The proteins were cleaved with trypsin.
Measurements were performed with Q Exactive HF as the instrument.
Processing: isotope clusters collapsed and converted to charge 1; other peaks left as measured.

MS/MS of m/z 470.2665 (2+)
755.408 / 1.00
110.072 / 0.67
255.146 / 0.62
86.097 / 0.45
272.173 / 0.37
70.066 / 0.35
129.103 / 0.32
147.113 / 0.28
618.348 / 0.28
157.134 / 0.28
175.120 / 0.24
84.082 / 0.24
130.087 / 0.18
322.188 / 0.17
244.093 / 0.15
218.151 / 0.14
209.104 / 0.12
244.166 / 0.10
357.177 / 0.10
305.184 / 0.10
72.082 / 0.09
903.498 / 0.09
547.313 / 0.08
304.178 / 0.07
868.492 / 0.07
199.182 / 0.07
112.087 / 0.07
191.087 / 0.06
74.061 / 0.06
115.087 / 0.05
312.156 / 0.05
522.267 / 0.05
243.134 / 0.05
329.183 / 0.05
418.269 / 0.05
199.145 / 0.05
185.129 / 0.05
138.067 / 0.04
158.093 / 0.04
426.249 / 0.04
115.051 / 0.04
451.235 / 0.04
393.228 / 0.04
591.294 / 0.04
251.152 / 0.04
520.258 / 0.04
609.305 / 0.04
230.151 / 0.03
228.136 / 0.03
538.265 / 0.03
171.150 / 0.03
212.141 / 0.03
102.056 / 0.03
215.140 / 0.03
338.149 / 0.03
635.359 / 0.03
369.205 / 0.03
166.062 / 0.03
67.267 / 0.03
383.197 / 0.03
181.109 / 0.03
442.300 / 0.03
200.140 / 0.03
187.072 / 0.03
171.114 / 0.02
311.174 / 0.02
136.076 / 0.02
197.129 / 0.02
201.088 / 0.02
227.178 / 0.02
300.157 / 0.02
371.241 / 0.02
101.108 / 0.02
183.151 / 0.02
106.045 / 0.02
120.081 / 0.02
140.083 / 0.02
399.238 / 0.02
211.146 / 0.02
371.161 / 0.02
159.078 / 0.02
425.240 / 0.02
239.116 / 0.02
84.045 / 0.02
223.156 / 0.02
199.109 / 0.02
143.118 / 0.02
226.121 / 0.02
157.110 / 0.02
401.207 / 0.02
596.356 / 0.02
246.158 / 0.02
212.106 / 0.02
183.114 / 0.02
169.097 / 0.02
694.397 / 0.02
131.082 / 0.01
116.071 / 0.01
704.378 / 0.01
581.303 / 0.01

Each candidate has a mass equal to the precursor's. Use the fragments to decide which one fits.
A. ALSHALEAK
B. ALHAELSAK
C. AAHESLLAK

B. Matched fragment ions of the b and y series: 5 for A, 13 for B and 4 for C.

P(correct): 99%
Peak assignments:
147.113 → y1
218.151 → y2
305.184 → y3
418.269 → y4
547.313 → y5
618.348 → y6
755.408 → y7
868.492 → y8
185.129 → b2
322.188 → b3
393.228 → b4
522.267 → b5
635.359 → b6
129.103 → y1-H2O
130.087 → y1-NH3
200.140 → y2-H2O
369.205 → y7-H2O^2+
304.178 → b3-H2O
704.378 → b7-H2O
157.134 → a2
131.082 → internal-SA-CO
159.078 → internal-SA
181.109 → internal-HA-CO
201.088 → internal-AE
209.104 → internal-HA
215.140 → internal-EL-CO
223.156 → internal-LH-CO
243.134 → internal-EL
251.152 → internal-LH
338.149 → internal-HAE
401.207 → internal-AELS
451.235 → internal-LHAE
84.045 → imm(E-H2O)
84.082 → imm(K-NH3)
86.097 → imm(L/I)
101.108 → imm(K)
102.056 → imm(E)
110.072 → imm(H)